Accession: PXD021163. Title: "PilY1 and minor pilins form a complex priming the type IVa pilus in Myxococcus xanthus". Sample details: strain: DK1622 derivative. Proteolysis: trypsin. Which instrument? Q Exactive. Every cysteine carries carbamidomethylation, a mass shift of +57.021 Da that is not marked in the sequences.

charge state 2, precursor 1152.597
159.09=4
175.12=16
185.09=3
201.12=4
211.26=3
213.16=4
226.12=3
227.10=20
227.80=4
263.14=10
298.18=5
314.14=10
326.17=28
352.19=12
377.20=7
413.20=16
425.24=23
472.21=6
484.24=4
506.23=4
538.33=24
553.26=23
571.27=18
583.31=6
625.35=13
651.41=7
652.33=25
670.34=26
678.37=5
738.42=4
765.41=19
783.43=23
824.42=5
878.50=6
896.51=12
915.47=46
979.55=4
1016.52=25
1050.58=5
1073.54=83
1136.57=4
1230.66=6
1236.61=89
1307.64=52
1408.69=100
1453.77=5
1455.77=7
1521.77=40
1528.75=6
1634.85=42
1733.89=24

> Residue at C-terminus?
Arginine, i.e. R.

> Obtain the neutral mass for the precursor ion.
Computed: 2303.179 Da. Method: (m/z − 1.00728) × 2.

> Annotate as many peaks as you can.
y1+ = 175.12, internal SP = 185.09, internal VL = 213.16, internal PE = 227.10, internal SPE = 314.14, internal PEV = 326.17, y3+ = 377.20, internal SPEV = 413.20, internal PEVV = 425.24, b5+ = 472.21, y4+ = 506.23, internal PEVVL = 538.33, b6-H2O+ = 553.26, b6+ = 571.27, internal PEVVLI = 651.41, b7-H2O+ = 652.33, b7+ = 670.34, b8-H2O+ = 765.41, b8+ = 783.43, b9-H2O+ = 878.50, b9+ = 896.51, y9+ = 915.47, b10-H2O+ = 979.55, y10+ = 1016.52, b11-H2O+ = 1050.58, y11+ = 1073.54, y12+ = 1236.61, y13+ = 1307.64, y14+ = 1408.69, y15+ = 1521.77, y16+ = 1634.85

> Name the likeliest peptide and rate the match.
SASPEVVLITAYGTPAAAVEAMR (0.99)